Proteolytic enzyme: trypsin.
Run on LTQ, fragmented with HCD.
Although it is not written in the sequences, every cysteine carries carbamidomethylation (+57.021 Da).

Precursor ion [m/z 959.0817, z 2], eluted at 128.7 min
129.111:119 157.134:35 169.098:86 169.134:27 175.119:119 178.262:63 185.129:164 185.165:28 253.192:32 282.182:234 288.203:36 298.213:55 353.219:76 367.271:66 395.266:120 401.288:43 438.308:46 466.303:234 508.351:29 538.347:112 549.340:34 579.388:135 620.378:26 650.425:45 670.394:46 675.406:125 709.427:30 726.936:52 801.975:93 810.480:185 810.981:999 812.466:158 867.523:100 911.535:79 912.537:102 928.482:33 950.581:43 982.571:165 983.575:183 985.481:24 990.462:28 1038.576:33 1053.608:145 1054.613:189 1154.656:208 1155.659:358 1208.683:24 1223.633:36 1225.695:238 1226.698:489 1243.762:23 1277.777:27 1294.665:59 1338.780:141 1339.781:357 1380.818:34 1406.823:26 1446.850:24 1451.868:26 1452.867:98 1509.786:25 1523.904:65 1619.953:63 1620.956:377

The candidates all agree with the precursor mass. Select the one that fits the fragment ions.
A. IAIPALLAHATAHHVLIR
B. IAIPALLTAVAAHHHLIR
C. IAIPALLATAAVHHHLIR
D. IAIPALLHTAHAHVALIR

C, that is, IAIPALLATAAVHHHLIR.

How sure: 0.99
Fragment annotation: 1225.695: y11; 466.303: b5; 282.182: internal-AIP; 1154.656: y10; 1054.613: y9 iso1; 810.480: y15^2; 983.575: y8 iso1; 982.571: y8; 185.129: b2; 812.466: y6; 1053.608: y9; 1338.780: y12; 579.388: b6; 675.406: y5; 395.266: b4; 175.119: y1; 538.347: y4; 911.535: y7; 353.219: internal-AIPA; 367.271: a4; 1619.953: y15; 298.213: b3; 438.308: a5; 401.288: y3; 288.203: y2; 157.134: a2; 1451.868: y13